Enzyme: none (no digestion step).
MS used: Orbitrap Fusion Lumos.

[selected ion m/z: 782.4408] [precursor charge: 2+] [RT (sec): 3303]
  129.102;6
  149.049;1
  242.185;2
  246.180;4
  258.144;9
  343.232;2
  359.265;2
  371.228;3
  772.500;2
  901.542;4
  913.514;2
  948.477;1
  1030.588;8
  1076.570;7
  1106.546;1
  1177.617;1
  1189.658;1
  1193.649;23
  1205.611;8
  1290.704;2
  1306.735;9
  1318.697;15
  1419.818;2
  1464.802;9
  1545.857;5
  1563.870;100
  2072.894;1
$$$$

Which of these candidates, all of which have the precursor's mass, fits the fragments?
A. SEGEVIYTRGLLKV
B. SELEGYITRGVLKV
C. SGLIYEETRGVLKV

Answer: C, SGLIYEETRGVLKV.

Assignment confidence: 98%
Peak annotations: 1563.87 = parent, 1193.65 = y10, 1318.70 = b12, 258.14 = b3, 1306.74 = y11, 1205.61 = b11, 1030.59 = y9, 246.18 = y2, 901.54 = y8, 371.23 = b4, 1290.70 = a12, 1419.82 = y12, 343.23 = a4, 359.27 = y3, 772.50 = y7, 1106.55 = b10, 1177.62 = a11